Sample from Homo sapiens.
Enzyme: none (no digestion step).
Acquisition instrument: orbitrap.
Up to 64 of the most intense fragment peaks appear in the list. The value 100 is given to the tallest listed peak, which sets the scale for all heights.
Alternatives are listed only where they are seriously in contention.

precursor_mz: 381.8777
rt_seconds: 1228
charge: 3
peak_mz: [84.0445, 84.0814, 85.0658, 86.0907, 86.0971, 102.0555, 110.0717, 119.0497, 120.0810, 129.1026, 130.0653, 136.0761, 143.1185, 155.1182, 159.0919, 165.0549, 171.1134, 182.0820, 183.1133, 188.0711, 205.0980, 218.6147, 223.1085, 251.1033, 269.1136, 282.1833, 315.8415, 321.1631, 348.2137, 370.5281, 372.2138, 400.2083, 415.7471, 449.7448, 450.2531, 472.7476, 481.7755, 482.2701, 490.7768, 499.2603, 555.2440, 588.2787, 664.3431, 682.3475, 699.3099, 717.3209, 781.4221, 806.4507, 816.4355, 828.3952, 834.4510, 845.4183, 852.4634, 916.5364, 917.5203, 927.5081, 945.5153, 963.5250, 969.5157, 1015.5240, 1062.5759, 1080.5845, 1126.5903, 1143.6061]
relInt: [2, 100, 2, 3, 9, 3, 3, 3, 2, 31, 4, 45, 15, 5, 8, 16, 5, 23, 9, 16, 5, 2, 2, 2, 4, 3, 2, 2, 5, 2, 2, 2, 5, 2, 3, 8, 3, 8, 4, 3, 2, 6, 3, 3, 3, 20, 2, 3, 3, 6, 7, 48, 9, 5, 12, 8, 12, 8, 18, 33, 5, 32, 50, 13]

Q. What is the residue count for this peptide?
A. 9 amino acid residues.

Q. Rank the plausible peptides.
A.
* KAVKERYSY [99%]

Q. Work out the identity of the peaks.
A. y1 = 182.0820, y2 = 269.1136, y4 = 588.2787, y5 = 717.3209, y6 = 845.4183, y7^2+ = 472.7476, y8 = 1015.5240, b8^2+ = 481.7755, y2-H2O = 251.1033, y5-H2O = 699.3099, y6-NH3 = 828.3952, y8-H2O^2+ = 499.2603, b2-NH3 = 183.1133, b3-NH3 = 282.1833, b6-NH3^2+ = 348.2137, b8-NH3 = 945.5153, imm(E-H2O) = 84.0445, imm(K-NH3) = 84.0814, imm(E) = 102.0555, imm(Y) = 136.0761

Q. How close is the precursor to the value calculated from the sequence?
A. The error is +2.5 ppm relative to the theoretical m/z of 381.8767.

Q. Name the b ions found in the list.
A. b8.

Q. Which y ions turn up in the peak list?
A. y1, y2, y4, y5, y6, y7 and y8.

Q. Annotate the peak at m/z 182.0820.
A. You are looking at y1 at m/z 182.0820, which corresponds to the last residue (Y), charge 1+.